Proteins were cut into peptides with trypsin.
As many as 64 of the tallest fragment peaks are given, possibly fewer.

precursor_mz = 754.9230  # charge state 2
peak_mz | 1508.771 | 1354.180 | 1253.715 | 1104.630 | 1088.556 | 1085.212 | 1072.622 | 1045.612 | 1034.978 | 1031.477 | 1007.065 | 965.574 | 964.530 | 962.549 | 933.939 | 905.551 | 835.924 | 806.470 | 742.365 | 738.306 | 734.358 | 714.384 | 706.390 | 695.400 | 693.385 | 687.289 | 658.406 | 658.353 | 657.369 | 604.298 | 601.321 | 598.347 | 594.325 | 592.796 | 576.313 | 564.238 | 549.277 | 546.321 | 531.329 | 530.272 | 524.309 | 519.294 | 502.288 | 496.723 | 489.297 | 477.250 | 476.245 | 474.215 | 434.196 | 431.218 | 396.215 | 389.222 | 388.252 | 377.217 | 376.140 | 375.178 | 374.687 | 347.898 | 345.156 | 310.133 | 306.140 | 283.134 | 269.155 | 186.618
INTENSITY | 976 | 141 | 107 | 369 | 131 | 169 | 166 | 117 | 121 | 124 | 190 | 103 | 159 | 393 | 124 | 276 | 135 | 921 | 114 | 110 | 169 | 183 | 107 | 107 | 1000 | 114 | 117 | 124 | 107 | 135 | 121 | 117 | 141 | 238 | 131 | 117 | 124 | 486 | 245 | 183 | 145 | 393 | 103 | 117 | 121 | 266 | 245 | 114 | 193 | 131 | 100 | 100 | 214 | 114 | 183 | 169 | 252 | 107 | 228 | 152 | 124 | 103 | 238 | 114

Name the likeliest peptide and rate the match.
SGLFAAGVLFGTAGIK (prob. 0.99)

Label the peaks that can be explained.
388.252 = y4, 489.297 = y5 +T, 546.321 = y6 +G, 693.385 = y7 +F, 806.470 = y8 +L, 962.549 = y10 +GV, 1104.630 = y12 +AA, 476.245 = b5, 604.298 = b7 +AG, 306.140 = int(FGT)

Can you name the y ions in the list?
y4, y5, y6, y7, y8, y10 and y12.

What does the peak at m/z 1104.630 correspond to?
The annotation at m/z 1104.630 is y12, which stands for the last 12 residues (AAGVLFGTAGIK), charge 1+.

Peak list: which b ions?
b5 and b7.

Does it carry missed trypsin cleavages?
Zero missed sites.